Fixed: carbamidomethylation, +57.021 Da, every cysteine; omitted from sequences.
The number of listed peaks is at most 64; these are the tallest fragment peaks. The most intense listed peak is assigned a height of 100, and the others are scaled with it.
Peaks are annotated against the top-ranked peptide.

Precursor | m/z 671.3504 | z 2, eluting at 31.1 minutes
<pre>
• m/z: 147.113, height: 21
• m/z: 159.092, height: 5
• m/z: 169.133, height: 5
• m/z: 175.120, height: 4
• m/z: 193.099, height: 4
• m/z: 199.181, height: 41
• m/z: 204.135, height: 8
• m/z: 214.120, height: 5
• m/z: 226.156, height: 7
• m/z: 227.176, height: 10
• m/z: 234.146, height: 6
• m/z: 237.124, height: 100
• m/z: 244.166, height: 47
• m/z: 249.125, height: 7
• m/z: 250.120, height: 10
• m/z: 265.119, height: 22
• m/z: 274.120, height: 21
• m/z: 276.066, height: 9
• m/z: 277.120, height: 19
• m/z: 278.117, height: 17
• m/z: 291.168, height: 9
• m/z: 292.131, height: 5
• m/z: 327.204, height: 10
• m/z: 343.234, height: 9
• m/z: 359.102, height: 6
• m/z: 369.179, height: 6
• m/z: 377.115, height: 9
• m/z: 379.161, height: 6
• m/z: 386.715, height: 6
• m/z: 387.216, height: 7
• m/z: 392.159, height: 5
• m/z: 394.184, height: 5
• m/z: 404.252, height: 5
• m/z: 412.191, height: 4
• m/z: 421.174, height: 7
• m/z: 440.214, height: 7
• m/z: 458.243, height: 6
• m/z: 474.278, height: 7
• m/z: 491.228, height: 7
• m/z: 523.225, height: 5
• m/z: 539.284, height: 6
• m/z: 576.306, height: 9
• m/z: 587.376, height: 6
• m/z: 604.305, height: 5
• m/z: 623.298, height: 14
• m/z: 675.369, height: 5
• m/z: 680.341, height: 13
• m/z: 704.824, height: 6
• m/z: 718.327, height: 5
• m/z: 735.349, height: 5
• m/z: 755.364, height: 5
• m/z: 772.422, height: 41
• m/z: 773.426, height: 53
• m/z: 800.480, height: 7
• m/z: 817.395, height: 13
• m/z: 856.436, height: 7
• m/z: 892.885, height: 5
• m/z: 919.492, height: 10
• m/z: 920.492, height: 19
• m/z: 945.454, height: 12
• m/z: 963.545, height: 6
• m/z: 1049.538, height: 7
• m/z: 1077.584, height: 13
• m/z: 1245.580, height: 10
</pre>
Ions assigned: y1 +K at 147.113 | y2 +P at 244.166 | y3 +V at 343.234 | y4 +M at 474.278 | y7 +NVL at 800.480 | y8 +Y at 963.545 | y9 +N at 1077.584 | y9(2+) at 539.284 | b2 +TY at 265.119 | b3 +N at 379.161 | y2-H2O at 226.156 | a2 at 237.124 | internal NVL at 327.204 | internal NYN at 392.159 | internal NVLM at 458.243 | internal NYNV at 491.228
Potential peptides:
  TYNYNVLMVPK (prob. 99%)
Monoisotopic mass: 1340.6799 Da
Share of listed intensity explained: 36%
Bond coverage: 7 of 10
Observed mass: 1340.686 Da
Residues the ladder does not order: T1-Y2, N5-L7

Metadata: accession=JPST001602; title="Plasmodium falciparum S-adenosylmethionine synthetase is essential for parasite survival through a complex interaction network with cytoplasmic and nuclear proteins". Sample details: organism: Plasmodium falciparum; strain: NF54; extract: streptavidin pull-down of biotinylated proteins; method: nanoLC-MS/MS Orbitrap Exploris 480 DDA positive mode. The digesting enzyme was trypsin. Ion dissociation was performed by HCD.